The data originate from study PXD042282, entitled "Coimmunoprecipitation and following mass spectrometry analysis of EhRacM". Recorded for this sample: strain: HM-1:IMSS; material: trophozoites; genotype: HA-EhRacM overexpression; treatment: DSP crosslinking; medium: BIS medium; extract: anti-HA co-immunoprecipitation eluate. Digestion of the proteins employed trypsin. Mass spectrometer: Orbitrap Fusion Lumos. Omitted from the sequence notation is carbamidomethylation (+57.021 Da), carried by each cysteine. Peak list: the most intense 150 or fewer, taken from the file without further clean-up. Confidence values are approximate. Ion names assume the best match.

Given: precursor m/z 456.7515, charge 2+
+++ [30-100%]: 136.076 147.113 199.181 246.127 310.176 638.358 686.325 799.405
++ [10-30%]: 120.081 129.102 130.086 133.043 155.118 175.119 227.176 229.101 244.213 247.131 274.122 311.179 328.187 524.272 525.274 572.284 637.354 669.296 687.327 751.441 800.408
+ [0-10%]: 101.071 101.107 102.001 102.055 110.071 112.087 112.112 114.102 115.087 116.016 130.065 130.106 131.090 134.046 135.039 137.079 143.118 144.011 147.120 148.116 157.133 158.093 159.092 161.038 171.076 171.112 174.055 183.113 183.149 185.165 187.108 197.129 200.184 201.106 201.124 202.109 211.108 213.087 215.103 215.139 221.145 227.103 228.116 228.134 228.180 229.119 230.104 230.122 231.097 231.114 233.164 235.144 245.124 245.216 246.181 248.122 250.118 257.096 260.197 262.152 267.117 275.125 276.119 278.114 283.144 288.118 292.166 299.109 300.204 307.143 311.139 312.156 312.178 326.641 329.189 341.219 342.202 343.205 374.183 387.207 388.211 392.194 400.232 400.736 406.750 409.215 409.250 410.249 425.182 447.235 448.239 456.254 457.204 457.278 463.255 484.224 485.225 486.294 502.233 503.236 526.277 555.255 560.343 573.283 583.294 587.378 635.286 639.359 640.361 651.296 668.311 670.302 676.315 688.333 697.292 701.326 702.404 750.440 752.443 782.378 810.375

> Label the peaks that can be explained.
175.119 = y1 +R, 262.152 = y2 +S, 409.215 = y3 +F, 572.284 = y4 +Y, 686.325 = y5 +N, 799.405 = y6 +L, 227.176 = b2 +IL, 341.219 = b3 +N, 158.093 = y1-NH3, 245.124 = y2-NH3, 392.194 = y3-NH3, 555.255 = y4-NH3, 668.311 = y5-H2O, 669.296 = y5-NH3, 782.378 = y6-NH3, 199.181 = a2, 425.182 = int(NYF), 112.087 = imm. R-NH3, 120.081 = imm. F, 136.076 = imm. Y, 137.079 = imm. Y isotope, 200.184 = a2 isotope, 228.180 = b2 isotope, 573.283 = y4 isotope, 670.302 = y5-NH3 isotope, 687.327 = y5 isotope, 688.333 = y5 2nd isotope, 800.408 = y6 isotope

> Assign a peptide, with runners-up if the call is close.
* ILNYFSR - 0.90
* LLNYFSR - 0.05
The sequence fits with Ile and with Leu.
Likely interfering peptide: CLLDVYK [z=2] - 147.113 = y1, 274.122 = b2, 310.176 = y2, 387.207 = b3, 502.233 = b4, 524.272 = y4, 637.354 = y5, 750.440 = y6